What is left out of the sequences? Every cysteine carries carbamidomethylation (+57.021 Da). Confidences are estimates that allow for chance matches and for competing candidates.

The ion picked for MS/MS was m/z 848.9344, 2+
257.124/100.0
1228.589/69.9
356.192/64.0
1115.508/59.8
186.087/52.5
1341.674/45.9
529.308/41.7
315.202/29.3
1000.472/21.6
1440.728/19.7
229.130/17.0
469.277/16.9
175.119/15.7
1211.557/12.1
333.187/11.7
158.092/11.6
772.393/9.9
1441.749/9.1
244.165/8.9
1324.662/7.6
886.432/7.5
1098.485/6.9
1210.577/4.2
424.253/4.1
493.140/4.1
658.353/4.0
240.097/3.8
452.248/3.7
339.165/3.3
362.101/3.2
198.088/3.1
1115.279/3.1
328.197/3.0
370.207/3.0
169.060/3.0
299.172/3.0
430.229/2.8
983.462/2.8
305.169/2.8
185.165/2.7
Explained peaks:
175.119  y1
333.187  y3
529.308  y5
658.353  y6
772.393  y7
886.432  y8
1000.472  y9
1115.508  y10
1228.589  y11
1341.674  y12
186.087  b2
257.124  b3
356.192  b4
469.277  b5
1098.485  y10-NH3
1210.577  y11-H2O
1211.557  y11-NH3
169.060  b2-NH3
240.097  b3-NH3
339.165  b4-NH3
452.248  b5-NH3
158.092  a2
229.130  a3
328.197  a4
Candidate peptides:
  NAAVILN(+0.98)NNNEPVGTR (high, 98%)
Formula: C70H117N23O26 | Theoretical neutral mass: 1695.8540 Da | Backbone bonds with an ion: 12 of 15 | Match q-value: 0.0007

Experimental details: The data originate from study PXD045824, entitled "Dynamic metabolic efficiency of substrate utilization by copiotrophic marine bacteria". Species listed for the study: Alteromonas macleodii and Ruegeria pomeroyi DSS-3. Sample details: strain: DSS-3; material: cells; medium: acetate. The enzyme used for digestion was trypsin. The instrument in this experiment was Orbitrap Fusion.